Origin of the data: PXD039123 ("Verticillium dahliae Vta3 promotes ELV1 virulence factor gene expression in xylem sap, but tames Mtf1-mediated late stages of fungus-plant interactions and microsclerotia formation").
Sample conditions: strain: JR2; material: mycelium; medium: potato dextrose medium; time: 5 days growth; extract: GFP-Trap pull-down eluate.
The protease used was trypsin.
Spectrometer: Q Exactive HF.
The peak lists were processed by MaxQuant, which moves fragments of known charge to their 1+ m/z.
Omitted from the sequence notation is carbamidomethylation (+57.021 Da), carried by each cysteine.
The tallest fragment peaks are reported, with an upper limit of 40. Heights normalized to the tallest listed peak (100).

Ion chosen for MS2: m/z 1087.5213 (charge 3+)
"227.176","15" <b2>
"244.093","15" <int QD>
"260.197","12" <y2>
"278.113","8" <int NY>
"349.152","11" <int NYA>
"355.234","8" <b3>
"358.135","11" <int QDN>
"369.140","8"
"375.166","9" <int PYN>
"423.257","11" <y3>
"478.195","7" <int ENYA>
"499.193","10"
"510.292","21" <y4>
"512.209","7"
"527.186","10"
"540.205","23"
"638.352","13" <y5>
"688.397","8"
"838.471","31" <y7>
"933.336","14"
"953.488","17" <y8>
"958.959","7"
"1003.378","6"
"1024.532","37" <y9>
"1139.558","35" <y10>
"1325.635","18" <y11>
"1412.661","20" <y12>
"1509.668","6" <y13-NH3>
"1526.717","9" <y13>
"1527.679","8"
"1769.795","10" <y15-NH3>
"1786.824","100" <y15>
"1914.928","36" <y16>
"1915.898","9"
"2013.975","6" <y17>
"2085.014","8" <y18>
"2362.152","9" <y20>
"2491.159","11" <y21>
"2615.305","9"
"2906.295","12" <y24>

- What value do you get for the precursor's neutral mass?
  3259.542 Da, found by subtracting 1.00728 from the m/z and multiplying the difference by 3.

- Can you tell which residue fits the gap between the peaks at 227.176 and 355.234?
  The peaks are 128.058 apart, matching glutamine (Q) with residue mass 128.059.

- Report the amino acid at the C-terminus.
  K = lysine.

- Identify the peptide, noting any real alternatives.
  LIQDNWENYAVKPYNSWDADSLQSYLK 0.99

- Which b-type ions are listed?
  b2 and b3.